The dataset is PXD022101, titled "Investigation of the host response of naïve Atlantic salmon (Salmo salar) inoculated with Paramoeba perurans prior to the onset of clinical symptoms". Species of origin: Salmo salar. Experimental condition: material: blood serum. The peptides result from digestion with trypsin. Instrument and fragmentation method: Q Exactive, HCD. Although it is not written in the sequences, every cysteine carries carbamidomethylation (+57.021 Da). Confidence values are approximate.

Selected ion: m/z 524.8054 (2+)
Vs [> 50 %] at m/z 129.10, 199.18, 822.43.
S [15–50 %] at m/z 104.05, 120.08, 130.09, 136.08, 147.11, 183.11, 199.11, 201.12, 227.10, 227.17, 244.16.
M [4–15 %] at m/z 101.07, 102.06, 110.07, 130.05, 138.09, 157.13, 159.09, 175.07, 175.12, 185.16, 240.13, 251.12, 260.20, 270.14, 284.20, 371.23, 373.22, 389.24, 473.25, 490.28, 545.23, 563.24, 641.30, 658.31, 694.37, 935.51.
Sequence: LLGAGFTELK
Probability: 0.99
Close rivals: none close
Mods: none | Precursor error: -0.2 ppm | Intensity explained: 57% | Cleavages seen: 8 of 9 | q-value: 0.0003 | Measured neutral mass: 1047.596 Da
Annotation: a2 = 199.18, y8 = 822.43, y1-H2O = 129.10, y1 = 147.11, imm F = 120.08, b2 = 227.17, y1-NH3 = 130.09, y6 = 694.37, imm E = 102.06, b3 = 284.20, y2 = 260.20, y9 = 935.51, y3-H2O = 371.23, y4-NH3 = 473.25, y4 = 490.28, y3 = 389.24